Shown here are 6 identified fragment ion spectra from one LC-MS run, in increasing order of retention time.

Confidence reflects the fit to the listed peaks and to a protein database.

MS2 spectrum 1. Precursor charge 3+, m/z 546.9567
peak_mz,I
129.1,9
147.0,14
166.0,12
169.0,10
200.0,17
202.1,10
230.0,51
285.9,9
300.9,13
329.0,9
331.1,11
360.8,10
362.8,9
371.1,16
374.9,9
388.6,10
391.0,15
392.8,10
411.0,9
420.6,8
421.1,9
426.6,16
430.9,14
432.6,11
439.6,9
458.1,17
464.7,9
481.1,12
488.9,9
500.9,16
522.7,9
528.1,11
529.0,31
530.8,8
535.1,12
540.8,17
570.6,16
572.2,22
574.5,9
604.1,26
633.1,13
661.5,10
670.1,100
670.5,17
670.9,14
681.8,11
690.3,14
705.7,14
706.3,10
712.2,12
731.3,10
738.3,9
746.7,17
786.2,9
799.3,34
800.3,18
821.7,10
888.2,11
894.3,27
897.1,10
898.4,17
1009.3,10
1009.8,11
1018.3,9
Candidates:
#1 QLRGTQDVHETNLK, fairly high
Mods: none
Formula: C68H115N23O24
Explained intensity: 14%
Species: Cupriavidus necator
Assignments: 147.0 -> y1, 420.6 -> y7^2, 604.1 -> y5, 690.3 -> b12^2 or y12-H2O^2, 799.3 -> b7, 800.3 -> b7+i, 898.4 -> b8

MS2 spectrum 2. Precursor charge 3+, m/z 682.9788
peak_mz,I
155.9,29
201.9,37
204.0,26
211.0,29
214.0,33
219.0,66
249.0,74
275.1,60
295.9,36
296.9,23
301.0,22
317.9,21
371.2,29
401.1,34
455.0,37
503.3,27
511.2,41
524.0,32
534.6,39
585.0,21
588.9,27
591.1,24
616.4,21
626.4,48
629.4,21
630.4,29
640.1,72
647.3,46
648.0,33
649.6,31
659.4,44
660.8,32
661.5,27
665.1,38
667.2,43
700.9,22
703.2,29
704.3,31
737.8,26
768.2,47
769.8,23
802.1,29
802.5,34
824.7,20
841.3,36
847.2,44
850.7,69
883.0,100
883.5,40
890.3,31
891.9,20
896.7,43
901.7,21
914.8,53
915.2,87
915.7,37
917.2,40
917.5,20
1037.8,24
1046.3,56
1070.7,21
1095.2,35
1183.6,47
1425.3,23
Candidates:
#1 AM[Oxidation]M[Oxidation]EQLQHEDVVDREGK, high
Mods: oxidation on M2 and oxidation on M3
Formula: C82H135N25O32S2
Explained intensity: 21%
Species: Cupriavidus necator
Assignments: 204.0 -> y2, 219.0 -> b2, 524.0 -> y9^2, 659.4 -> y16^3, 703.2 -> y6, 802.5 -> y7, 841.3 -> y14^2, 915.2 -> y15^2, 917.2 -> y8, 1046.3 -> y9, 1183.6 -> y10

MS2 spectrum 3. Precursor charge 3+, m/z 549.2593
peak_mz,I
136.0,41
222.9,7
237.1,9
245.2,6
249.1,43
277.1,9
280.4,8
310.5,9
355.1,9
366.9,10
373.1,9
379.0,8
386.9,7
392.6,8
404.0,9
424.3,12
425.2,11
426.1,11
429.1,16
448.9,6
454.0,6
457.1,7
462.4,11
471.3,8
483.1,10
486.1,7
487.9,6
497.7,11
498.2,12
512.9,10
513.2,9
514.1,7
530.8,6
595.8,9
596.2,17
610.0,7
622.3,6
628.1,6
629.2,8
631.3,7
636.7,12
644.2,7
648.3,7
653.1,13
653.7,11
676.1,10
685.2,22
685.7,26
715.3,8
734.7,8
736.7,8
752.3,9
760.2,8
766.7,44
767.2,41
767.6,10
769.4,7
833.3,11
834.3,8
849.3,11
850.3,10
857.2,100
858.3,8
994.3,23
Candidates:
#1 LYDM[Oxidation]IHPEASGSGPR, high
Mods: oxidation on M4
Formula: C70H108N20O24S
Explained intensity: 42%
Species: Cupriavidus necator
Assignments: 136.0 -> imm(Y), 237.1 -> y5^2, 249.1 -> a2, 277.1 -> b2, 429.1 -> y9^2, 498.2 -> y10^2, 628.1 -> y12^2, 631.3 -> y7, 685.7 -> y13^2, 760.2 -> y8, 766.7 -> y14^2, 857.2 -> y9, 858.3 -> y9+i, 994.3 -> y10

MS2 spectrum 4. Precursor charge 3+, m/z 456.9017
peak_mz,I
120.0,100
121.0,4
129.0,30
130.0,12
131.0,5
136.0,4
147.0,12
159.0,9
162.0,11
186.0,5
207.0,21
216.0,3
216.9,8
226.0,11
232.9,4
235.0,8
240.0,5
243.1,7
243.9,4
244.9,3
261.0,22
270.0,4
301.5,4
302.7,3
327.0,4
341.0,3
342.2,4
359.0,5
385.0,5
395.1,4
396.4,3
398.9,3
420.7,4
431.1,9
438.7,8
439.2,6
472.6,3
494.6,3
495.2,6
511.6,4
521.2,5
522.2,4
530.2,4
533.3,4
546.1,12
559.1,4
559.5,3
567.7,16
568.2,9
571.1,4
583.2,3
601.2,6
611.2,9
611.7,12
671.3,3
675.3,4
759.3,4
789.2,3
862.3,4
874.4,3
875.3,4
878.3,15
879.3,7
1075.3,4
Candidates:
#1 FSAGQGFKDAVNK, high
Mods: none
Formula: C61H93N17O19
Explained intensity: 53%
Species: Cupriavidus necator
Assignments: 120.0 -> imm(F), 129.0 -> y1-H2O, 147.0 -> y1, 207.0 -> a2, 216.0 -> y4^2, 235.0 -> b2, 243.1 -> y2-H2O, 261.0 -> y2, 431.1 -> y4, 546.1 -> y5, 567.7 -> y11^2, 611.2 -> y12^2, 878.3 -> y8, 879.3 -> y8+i

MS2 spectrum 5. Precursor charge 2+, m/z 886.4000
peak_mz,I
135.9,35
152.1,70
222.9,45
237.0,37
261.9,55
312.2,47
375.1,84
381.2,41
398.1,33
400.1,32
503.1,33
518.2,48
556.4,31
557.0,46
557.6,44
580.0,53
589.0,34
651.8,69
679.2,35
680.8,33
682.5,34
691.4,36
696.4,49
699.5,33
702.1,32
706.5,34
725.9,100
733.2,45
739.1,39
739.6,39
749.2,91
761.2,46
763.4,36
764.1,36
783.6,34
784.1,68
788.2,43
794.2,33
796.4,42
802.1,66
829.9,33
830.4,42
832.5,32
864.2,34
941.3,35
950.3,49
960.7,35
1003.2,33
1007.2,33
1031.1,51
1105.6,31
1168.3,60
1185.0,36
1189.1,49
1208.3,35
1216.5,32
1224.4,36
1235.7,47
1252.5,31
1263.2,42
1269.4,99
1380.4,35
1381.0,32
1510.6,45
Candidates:
#1 M[Oxidation]NLQTFASETDGGTAGR, fairly high
Mods: oxidation on M1
Formula: C71H114N22O29S
Explained intensity: 17%
Species: Cupriavidus necator
Assignments: 261.9 -> b2, 375.1 -> b3, 503.1 -> b4, 518.2 -> y6, 950.3 -> y10, 1168.3 -> y12, 1269.4 -> y13, 1510.6 -> y15

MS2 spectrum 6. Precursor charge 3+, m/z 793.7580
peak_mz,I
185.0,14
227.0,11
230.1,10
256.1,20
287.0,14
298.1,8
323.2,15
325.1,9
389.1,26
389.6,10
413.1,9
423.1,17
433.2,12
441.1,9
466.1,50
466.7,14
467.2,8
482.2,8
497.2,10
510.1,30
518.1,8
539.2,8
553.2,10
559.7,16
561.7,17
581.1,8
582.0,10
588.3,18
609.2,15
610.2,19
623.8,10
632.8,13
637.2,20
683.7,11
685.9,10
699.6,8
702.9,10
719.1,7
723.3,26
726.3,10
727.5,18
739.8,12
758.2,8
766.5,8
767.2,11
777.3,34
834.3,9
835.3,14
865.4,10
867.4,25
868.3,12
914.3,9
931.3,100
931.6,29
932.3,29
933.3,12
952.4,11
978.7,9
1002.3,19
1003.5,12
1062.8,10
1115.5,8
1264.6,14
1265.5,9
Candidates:
#1 IAAPEAGIAALGTQLAPGPAVSKEM[Oxidation], high
Mods: oxidation on M25
Formula: C104H175N27O34S
Explained intensity: 52%
Species: Cupriavidus necator
Assignments: 185.0 -> b2, 256.1 -> b3, 325.1 -> a4, 389.1 -> y7^2, 423.1 -> y3, 466.1 -> y9^2, 482.2 -> b5, 510.1 -> y4, 518.1 -> b12^2, 553.2 -> b6, 609.2 -> y5, 610.2 -> b7, 623.8 -> b14-H2O^2, 632.8 -> b14^2, 723.3 -> b8, 758.2 -> y15^2, 766.5 -> a9, 777.3 -> y7, 834.3 -> y8, 865.4 -> b10, 914.3 -> y9-NH3 or y19^2, 931.3 -> y9, 1002.3 -> y10, 1003.5 -> y10+i, 1115.5 -> y11, 1264.6 -> b14, 1265.5 -> b14+i

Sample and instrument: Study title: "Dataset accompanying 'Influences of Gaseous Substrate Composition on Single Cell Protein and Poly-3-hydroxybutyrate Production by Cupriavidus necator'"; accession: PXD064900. Material from Cupriavidus necator H16 was analysed. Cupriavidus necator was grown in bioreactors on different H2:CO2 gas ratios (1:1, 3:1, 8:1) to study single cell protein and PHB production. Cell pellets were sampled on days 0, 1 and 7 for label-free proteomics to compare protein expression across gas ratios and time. Recorded for this sample: strain: H16 (ATCC 17699); material: cell pellet; medium: defined minimal medium DSM 55 modified. Protease: trypsin. The instrument in this experiment was Orbitrap Fusion Lumos. Fragment masses are of low resolution, good to about 0.5 m/z.